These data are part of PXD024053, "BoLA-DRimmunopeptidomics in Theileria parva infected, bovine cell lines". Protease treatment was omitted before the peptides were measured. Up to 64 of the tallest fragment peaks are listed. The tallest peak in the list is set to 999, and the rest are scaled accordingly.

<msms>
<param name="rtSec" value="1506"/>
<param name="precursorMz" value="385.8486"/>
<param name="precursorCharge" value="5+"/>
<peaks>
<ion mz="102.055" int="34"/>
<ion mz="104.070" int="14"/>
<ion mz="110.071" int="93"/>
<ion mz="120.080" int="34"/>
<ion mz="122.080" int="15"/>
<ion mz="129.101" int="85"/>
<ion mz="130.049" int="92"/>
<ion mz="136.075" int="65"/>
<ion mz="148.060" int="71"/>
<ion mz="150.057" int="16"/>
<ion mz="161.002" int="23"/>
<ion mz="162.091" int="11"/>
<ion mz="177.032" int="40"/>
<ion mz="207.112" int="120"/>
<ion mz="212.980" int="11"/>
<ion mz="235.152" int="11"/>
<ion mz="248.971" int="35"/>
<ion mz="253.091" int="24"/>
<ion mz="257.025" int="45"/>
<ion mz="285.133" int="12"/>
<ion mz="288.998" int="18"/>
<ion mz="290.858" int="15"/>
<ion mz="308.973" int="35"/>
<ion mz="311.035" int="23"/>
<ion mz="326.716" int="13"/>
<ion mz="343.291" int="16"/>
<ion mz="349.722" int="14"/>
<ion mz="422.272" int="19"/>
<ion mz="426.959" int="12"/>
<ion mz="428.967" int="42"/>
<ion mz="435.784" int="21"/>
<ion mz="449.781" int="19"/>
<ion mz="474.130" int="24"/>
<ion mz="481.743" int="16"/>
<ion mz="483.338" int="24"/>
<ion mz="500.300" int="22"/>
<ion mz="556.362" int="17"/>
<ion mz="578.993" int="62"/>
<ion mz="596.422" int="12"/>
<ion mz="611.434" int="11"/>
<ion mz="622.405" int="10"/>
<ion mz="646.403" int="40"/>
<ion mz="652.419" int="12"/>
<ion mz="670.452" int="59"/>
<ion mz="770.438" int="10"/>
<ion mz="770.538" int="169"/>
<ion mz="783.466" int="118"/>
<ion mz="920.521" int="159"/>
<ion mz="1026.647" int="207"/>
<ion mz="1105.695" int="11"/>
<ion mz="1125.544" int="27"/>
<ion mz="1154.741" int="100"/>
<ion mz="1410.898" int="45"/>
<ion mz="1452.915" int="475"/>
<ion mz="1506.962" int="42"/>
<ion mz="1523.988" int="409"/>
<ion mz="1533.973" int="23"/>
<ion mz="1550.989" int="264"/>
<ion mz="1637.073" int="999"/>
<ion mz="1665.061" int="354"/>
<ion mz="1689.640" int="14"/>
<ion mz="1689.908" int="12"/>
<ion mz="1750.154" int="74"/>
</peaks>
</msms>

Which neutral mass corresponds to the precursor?
(m/z − 1.00728) × 5 = 1924.207 Da.

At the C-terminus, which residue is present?
Glutamate, E.

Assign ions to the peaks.
y1 = 148.06; b4 2+ = 235.15; b6 2+ = 349.72; b8 2+ = 449.78; b9 = 1026.65; b10 = 1154.74; b13 = 1452.92; b15 = 1665.06; y1-H2O = 130.05; b14-H2O = 1533.97; a15 = 1637.07; imm(E) = 102.06

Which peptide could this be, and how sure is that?
#1 GRVRTKTVKKAARVIIE: 0.99

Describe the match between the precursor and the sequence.
Taking 385.8484 as the calculated m/z, the error equals +0.4 ppm.

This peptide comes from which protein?
Small ribosomal subunit protein eS17 (RPS17, A5PK63), residues 2 to 18.

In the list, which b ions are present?
b4, b6, b8, b9, b10, b13 and b15.

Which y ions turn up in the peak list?
y1.